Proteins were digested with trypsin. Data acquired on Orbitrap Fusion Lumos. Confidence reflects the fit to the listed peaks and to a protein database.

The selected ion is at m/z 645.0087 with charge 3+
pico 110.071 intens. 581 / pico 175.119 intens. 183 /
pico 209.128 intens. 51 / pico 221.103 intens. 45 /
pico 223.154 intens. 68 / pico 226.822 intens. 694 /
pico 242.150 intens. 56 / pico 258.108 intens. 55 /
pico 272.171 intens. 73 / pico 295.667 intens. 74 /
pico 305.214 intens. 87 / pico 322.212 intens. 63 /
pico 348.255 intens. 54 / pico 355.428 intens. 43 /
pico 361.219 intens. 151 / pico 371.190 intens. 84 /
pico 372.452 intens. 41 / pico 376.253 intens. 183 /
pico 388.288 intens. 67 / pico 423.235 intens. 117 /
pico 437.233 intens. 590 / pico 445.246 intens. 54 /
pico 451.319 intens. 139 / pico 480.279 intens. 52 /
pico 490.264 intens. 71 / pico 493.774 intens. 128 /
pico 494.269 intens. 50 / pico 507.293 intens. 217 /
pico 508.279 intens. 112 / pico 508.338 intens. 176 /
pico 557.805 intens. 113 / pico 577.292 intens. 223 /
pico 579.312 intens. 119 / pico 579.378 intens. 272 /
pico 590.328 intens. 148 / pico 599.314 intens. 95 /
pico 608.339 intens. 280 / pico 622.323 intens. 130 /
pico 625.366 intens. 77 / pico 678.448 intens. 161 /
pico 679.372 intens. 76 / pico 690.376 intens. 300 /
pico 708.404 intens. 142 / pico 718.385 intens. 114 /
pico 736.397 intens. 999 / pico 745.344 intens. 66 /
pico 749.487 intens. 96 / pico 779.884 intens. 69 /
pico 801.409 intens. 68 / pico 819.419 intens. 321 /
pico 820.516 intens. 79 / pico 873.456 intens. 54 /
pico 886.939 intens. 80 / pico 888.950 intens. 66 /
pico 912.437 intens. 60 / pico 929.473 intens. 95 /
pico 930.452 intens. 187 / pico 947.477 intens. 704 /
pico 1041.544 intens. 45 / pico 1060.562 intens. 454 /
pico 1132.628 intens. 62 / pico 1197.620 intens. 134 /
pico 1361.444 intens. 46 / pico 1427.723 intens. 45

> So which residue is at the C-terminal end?
R, that is, arginine.

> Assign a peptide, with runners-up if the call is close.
{"[TMTpro]-AMTQHLQEISESVR": "99%"}

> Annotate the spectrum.
110.071 (Imm-H), 175.119 (y1), 242.150 (int(LQ)), 258.108 (int(QE)), 305.214 (intact tag), 348.255 (a1), 361.219 (y3), 371.190 (int(LQE)), 376.253 (b1), 437.233 (b5^2), 490.264 (y4), 493.774 (b6^2), 507.293 (b2), 557.805 (b7^2), 577.292 (y5), 590.328 (b3-H2O), 599.314 (y10^2), 608.339 (b3), 622.323 (b8^2), 690.376 (y6), 708.404 (a4), 718.385 (b4-H2O), 736.397 (b4), 801.409 (y7-H2O), 819.419 (y7), 873.456 (b5), 929.473 (y8-H2O), 930.452 (y8-NH3), 947.477 (y8), 1060.562 (y9), 1197.620 (y10)